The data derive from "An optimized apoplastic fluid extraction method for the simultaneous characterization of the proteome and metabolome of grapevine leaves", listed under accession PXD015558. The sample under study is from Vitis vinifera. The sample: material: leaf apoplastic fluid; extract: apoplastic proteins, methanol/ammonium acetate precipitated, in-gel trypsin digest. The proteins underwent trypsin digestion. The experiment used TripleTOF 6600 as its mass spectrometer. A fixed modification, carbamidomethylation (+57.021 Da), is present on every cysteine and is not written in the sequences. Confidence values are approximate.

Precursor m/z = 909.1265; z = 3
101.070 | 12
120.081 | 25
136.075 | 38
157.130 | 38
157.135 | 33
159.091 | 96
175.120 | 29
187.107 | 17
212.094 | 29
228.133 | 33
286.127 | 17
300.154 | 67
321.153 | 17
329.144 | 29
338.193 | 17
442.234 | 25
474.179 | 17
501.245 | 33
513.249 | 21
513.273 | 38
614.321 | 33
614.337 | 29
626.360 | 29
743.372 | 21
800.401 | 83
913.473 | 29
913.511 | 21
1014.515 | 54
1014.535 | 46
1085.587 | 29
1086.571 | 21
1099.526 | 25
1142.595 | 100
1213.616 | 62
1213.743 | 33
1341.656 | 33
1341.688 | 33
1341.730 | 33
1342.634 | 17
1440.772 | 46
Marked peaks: 175.120 (y1+), 338.193 (y2+), 501.245 (y3+), 614.337 (y4+), 743.372 (y5+), 800.401 (y6+), 913.473 (y7+), 1014.535 (y8+), 1085.587 (y9+), 1142.595 (y10+), 1213.616 (y11+), 1341.688 (y12+), 1440.772 (y13+), 300.154 (b3+), 513.273 (b5+), 626.360 (b6+), 1099.526 (b11+), 321.153 (y2-NH3+), 157.135 (a2+), 228.133 (internal NI), 329.144 (internal DVN), 442.234 (internal IDVN), 101.070 (Imm-Q), 136.075 (Imm-Y), 159.091 (Imm-W)
Candidates:
  AIDVNIGDETAWVQAGATLGELYYR (prob. 99%)
Formula: C122H185N31O40
Calculated monoisotopic mass: 2724.3395 Da
Error: +6.7 ppm
Explained intensity: 71%
Bond coverage: 17 of 24
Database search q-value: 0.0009